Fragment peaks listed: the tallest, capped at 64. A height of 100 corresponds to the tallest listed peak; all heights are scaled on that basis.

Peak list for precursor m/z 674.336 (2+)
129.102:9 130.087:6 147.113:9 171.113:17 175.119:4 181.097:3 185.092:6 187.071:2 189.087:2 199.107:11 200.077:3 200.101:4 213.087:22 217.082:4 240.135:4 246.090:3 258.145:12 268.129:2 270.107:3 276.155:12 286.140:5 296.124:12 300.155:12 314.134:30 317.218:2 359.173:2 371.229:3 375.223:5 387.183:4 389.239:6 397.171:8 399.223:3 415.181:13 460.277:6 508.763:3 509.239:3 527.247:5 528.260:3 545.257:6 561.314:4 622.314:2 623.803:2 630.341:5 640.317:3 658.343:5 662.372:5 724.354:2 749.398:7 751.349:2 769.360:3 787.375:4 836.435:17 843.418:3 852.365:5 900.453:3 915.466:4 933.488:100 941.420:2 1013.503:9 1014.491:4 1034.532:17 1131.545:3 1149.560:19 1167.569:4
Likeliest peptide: TPDTPSSTTALEK, probability 99%
Elemental formula: C56H94N14O24
Monoisotopic mass: 1346.6565 Da
Annotated peaks: y1 (147.113), y2 (276.155), y3 (389.239), y4 (460.277), y6 (662.372), y7 (749.398), y8 (836.435), y9 (933.488), y10 (1034.532), y11 (1149.560), y12 2+ (623.803), b2 (199.107), b3 (314.134), b4 (415.181), y1-H2O (129.102), y1-NH3 (130.087), y2-H2O (258.145), y3-H2O (371.229), y9-H2O (915.466), y10-H2O 2+ (508.763), y11-H2O (1131.545), b2-H2O (181.097), b3-H2O (296.124), b4-H2O (397.171), b10-H2O (941.420), a2 (171.113), a3 (286.140), int(PS) (185.092), int(ST) (189.087), int(PD) (213.087), int(DT) (217.082), int(PSSTTA) (545.257)

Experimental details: Sample species: Apis mellifera. The protein sample was treated with trypsin for digestion. Instrument for these spectra: Q Exactive.